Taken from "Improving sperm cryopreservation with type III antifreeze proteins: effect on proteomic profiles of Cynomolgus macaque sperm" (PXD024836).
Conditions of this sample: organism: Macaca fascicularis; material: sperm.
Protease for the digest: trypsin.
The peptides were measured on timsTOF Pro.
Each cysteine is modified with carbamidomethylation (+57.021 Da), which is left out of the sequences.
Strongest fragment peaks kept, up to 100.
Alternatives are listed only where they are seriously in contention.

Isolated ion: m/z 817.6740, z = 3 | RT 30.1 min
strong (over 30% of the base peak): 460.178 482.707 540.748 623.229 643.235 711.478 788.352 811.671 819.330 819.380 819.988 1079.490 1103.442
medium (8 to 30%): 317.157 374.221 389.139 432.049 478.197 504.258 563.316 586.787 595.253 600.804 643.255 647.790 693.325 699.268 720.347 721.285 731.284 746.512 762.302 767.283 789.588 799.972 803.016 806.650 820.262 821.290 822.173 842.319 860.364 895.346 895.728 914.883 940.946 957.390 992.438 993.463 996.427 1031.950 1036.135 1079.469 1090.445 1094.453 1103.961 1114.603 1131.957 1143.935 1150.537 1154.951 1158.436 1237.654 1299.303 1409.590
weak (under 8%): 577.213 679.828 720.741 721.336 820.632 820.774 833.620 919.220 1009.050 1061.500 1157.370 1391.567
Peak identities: b3 (389.139); b4 (460.178); y12^2 (647.790); y5 (720.347); b7 (767.283); precursor-H2O^3 (811.671); b8-NH3 (821.290); b9 (895.346); y18^2 (914.883); y8 (992.438); y19^2 (996.427); y20^2 (1031.950); y9-H2O (1061.500); y9 (1079.490); b22-H2O^2 (1143.935); y10 (1150.537); y13-H2O (1391.567); y13 (1409.590)
Possible peptides:
1. QYD[Dehydrated]AYGSAGFDSGASGSQHSYWK - 0.35
Observed mass: 2450.000 Da